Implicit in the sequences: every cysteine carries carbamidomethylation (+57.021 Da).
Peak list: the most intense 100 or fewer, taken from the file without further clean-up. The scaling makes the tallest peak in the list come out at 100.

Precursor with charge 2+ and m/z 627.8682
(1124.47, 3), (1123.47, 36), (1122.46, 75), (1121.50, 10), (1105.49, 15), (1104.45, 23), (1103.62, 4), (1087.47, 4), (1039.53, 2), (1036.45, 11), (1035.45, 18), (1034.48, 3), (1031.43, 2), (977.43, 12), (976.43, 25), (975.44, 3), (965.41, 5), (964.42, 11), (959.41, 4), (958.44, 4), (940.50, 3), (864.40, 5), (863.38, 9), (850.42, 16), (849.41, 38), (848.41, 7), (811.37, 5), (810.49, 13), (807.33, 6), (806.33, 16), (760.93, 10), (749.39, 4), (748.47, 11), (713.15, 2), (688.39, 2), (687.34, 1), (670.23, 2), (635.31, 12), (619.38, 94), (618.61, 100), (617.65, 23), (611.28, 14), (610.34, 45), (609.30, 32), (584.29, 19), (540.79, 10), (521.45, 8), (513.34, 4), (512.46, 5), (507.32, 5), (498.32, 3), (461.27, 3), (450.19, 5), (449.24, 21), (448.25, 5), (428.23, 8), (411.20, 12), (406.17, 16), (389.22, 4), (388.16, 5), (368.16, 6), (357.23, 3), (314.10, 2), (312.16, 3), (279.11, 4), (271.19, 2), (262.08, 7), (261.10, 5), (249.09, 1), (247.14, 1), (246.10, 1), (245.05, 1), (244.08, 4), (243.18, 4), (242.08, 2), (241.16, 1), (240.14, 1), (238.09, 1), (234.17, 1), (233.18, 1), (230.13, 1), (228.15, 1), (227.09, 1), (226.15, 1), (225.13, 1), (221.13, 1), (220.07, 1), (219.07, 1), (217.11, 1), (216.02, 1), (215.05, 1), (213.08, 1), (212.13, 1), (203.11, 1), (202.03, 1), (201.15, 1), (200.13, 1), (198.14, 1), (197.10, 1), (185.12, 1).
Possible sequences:
* K(+4.03)SADTLWGIQK(+4.03): 99%
Mods: a SILAC label on K1 and a SILAC label on K11
Intensity explained: 55%
Bond coverage: 10 of 10
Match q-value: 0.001
From protein: L-lactate dehydrogenase A chain (LDHA, P00338)
Precursor neutral mass: 1253.722 Da
Residues the ladder does not order: none
Identified fragments: y2-H2O = 261.10, y2-NH3 = 262.08, y2 = 279.11, b4-H2O = 388.16, b4 = 406.17, y4 = 449.24, y4 M+1 = 450.19, b5 = 507.32, precursor-H2O²⁺ = 618.61, y5 = 635.31, y6 = 748.47, y6 M+1 = 749.39, b7 = 806.33, b7 M+1 = 807.33, y7 = 849.41, y7 M+1 = 850.42, b8 = 863.38, b8 M+1 = 864.40, b9-H2O = 958.44, b9-NH3 = 959.41, y8 = 964.42, y8 M+1 = 965.41, b9 = 976.43, b9 M+1 = 977.43, y9 = 1035.45, y9 M+1 = 1036.45, b10-NH3 = 1087.47, b10 = 1104.45, y10 = 1122.46, y10 M+1 = 1123.47

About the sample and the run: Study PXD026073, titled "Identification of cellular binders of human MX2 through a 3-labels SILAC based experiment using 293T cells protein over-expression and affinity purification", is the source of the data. Organism: Homo sapiens. Sample conditions: strain: 293T; material: cell lysate; extract: streptavidin affinity purification. For digestion, trypsin was used. The measurements were made on LTQ Orbitrap Velos. Low-resolution MS/MS; allow 0.5 m/z on fragment masses.